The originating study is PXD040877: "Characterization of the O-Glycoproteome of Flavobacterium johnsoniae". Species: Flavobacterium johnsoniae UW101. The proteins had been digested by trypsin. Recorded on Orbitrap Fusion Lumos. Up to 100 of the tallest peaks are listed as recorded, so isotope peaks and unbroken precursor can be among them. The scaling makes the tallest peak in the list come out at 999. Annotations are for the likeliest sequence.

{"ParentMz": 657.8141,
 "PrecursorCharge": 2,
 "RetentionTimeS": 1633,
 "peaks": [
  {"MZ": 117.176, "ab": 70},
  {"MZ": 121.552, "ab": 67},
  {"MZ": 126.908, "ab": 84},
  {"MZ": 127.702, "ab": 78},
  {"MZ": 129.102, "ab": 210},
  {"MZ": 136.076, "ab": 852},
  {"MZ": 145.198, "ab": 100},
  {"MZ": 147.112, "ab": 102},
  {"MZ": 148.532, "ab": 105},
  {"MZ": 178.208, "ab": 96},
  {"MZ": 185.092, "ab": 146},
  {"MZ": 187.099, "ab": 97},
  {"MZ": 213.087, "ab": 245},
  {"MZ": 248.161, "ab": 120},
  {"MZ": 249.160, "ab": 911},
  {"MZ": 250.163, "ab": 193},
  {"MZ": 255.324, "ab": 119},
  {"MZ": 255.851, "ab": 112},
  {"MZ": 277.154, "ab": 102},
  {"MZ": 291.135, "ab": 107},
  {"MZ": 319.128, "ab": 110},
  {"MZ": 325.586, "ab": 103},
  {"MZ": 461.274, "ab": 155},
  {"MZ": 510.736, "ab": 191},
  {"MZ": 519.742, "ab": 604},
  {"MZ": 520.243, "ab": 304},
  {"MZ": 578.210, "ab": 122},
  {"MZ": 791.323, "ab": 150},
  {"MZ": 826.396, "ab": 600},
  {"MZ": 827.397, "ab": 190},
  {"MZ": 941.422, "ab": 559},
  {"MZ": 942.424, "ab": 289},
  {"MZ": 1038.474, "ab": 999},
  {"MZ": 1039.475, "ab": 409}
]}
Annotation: [(147.112, "y1 +K"), (248.161, "y2 +T"), (461.274, "y4 +NV"), (826.396, "y7 +SYD"), (941.422, "y8 +D"), (1038.474, "y9 +P"), (519.742, "y9^2"), (277.154, "b2 +YI"), (129.102, "y1-H2O"), (510.736, "y9-H2O^2"), (249.160, "a2"), (185.092, "internal-PD-CO"), (213.087, "internal-PD"), (578.210, "internal-PDSYD"), (136.076, "immonium Y"), (250.163, "a2 iso1"), (520.243, "y9^2 iso1"), (827.397, "y7 iso1"), (942.424, "y8 iso1"), (1039.475, "y9 iso1")]
Peptide candidates: {"YIPDSYDNVTK": "99%"}
Elemental formula: C59H87N13O21
Error: -0.2 ppm
Bonds covered: 6 of 10
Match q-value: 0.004
Precursor neutral mass: 1313.614 Da
Peptide ends: one end was not made by the enzyme
Order not fixed by the main ion series: Y1-I2, S5-D7, N8-V9